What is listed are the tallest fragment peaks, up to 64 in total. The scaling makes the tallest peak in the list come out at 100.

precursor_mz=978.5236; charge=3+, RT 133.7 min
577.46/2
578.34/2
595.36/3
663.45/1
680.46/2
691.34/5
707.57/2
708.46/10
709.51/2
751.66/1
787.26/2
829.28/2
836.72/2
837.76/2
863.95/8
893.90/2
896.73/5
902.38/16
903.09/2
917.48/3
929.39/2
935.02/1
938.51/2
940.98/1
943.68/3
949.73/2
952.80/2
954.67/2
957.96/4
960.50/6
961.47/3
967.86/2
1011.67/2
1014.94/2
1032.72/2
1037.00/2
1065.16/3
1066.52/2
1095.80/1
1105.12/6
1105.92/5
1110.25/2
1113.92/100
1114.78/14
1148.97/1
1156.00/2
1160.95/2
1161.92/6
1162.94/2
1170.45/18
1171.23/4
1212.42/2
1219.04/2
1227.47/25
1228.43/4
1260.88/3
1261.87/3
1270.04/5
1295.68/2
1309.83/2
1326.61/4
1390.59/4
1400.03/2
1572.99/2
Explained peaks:
mz,ion
1032.72,y8
1572.99,y13
787.26,y13(2+)
836.72,y14(2+)
957.96,y16(2+)
1065.16,y18(2+)
1113.92,y19(2+)
1170.45,y20(2+)
1227.47,y21(2+)
902.38,y23(3+)
595.36,b5
708.46,b6
1270.04,b22(2+)
1326.61,b23(2+)
1390.59,b24(2+)
691.34,b6-NH3
709.51,b6 13C
Call: NDDK[+8.0142]NLPTNQNVAQLVEDLR[+10.0083]LEIQK[+8.0142] (very strong)
Mods: a heavy SILAC label on K4, a heavy SILAC label on R20 and a heavy SILAC label on K25
Chemical formula: C105[13C]18H207N29[15N]8O44
Theoretical neutral mass: 2932.5464 Da
Error: +0.9 ppm
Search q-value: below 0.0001
Protein match: Uncharacterized protein SAV0385 (SAV0385, P60854)
Position in protein: 85-109
Species: Staphylococcus aureus
Observed mass: 2932.549 Da
Order not fixed by the main ion series: N1-D2, D3-K4, T8-N9, Q10-N11, A13-E17, D18-E22

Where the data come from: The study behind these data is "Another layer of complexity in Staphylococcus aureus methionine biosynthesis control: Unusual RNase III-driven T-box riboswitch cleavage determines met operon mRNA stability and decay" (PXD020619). Species of origin: Staphylococcus aureus subsp. aureus str. Newman. The protease here was trypsin. Fragmentation by CID. Low-resolution MS/MS; allow 0.5 m/z on fragment masses.